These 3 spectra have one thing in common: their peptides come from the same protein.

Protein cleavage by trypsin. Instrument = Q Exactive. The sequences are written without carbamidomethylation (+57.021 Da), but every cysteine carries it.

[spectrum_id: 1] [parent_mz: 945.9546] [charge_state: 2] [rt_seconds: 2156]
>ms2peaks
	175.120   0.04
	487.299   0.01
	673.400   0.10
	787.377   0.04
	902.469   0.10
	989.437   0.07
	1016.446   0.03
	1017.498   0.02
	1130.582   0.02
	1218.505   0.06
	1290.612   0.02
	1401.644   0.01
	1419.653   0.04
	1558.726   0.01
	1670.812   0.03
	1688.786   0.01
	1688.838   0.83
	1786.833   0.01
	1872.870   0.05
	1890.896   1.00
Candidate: SDLRECLDNDSVAAGIR (very strong, 99%)
Peak annotations:
* 175.120 = y1
* 487.299 = y5
* 673.400 = y7
* 902.469 = y9
* 1017.498 = y10
* 1130.582 = y11
* 1290.612 = y12
* 1419.653 = y13
* 1688.838 = y15
* 989.437 = b8
* 1218.505 = b10
* 1401.644 = y13-H2O
* 1558.726 = y14-NH3
* 1786.833 = y16-NH3
* 1890.896 = p

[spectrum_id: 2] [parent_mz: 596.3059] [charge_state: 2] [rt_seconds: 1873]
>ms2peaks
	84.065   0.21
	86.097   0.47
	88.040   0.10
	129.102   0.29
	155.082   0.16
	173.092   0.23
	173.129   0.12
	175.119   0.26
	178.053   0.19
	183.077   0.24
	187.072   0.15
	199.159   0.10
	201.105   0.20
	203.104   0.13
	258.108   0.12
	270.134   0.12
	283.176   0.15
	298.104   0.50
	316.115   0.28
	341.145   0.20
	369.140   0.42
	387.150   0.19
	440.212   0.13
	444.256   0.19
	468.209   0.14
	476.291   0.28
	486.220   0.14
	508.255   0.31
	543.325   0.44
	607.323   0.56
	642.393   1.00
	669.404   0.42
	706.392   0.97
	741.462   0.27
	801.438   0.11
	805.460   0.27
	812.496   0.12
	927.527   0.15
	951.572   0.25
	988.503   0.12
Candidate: EADAVVVSM[Oxidation]VR (very strong, 99%)
Peak annotations:
* 175.119 = y1
* 508.255 = y4
* 607.323 = y5
* 706.392 = y6
* 805.460 = y7
* 316.115 = b3
* 387.150 = b4
* 486.220 = b5
* 444.256 = y4-CH4SO
* 543.325 = y5-CH4SO
* 642.393 = y6-CH4SO
* 741.462 = y7-CH4SO
* 812.496 = y8-CH4SO
* 927.527 = y9-CH4SO
* 183.077 = b2-H2O
* 298.104 = b3-H2O
* 369.140 = b4-H2O
* 468.209 = b5-H2O
* 173.092 = a2
* 187.072 = internal AD
* 258.108 = internal ADA
* 88.040 = D immonium

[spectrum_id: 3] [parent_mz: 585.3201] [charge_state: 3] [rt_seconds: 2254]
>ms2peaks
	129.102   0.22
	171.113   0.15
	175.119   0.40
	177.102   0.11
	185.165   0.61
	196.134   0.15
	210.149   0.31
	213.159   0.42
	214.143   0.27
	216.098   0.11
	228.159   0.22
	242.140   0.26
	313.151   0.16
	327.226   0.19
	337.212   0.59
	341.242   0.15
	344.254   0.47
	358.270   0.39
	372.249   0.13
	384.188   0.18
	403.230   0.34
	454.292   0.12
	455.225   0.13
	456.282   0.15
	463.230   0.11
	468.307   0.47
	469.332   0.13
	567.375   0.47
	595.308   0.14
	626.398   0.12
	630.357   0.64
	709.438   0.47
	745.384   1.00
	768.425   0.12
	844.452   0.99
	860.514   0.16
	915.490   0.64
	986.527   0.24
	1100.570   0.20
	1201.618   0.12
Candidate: VLATAPTNAAVDNIVER (very strong, 99%)
Peak annotations:
* 175.119 = y1
* 403.230 = y3
* 630.357 = y5
* 745.384 = y6
* 844.452 = y7
* 915.490 = y8
* 986.527 = y9
* 1100.570 = y10
* 1201.618 = y11
* 213.159 = b2
* 456.282 = b5
* 768.425 = b8
* 185.165 = a2
* 171.113 = internal AV
* 216.098 = internal TN
* 313.151 = internal PTN
* 384.188 = internal APTN
* 455.225 = internal PTNAA

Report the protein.
Helicase ATP-binding domain-containing protein (LOC112282469, A0A2K1KLE9, Physcomitrium patens).

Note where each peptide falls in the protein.
VLATAPTNAAVDNIVER (583-599), SDLRECLDNDSVAAGIR (649-665), EADAVVVSMVR (922-932).

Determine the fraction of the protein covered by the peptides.
4%, that is 45 of 1011 residues.